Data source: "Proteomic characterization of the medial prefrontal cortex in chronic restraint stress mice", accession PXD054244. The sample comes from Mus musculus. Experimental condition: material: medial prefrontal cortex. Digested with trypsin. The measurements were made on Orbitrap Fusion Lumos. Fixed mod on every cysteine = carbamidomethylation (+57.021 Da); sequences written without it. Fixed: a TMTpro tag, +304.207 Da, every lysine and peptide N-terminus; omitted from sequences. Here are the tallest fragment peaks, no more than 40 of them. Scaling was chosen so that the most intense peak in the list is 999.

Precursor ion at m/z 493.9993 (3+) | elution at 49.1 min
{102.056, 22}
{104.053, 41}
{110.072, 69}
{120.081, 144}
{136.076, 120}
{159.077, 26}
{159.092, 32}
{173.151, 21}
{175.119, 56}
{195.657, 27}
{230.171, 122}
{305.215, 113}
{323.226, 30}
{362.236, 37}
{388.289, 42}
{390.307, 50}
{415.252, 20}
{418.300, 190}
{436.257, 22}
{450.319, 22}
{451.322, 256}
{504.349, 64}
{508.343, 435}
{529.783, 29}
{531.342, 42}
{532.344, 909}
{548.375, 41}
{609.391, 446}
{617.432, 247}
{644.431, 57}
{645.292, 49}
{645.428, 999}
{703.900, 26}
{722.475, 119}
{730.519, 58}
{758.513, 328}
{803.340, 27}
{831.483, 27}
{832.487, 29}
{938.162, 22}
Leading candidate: LNLLITGK
ID confidence: firm
Not ruled out: n/a
Formula: C56[13C]14H124N12[15N]4O17
Precursor mass error: +5.3 ppm
Observed mass: 1478.976 Da
Peak identities:
m/z 159.077: internal-TG
m/z 305.215: whole tag
m/z 390.307: a1
m/z 418.300: b1
m/z 451.322: y1
m/z 504.349: a2
m/z 508.343: y2
m/z 532.344: b2
m/z 609.391: y3
m/z 617.432: a3
m/z 645.428: b3
m/z 722.475: y4
m/z 730.519: a4
m/z 758.513: b4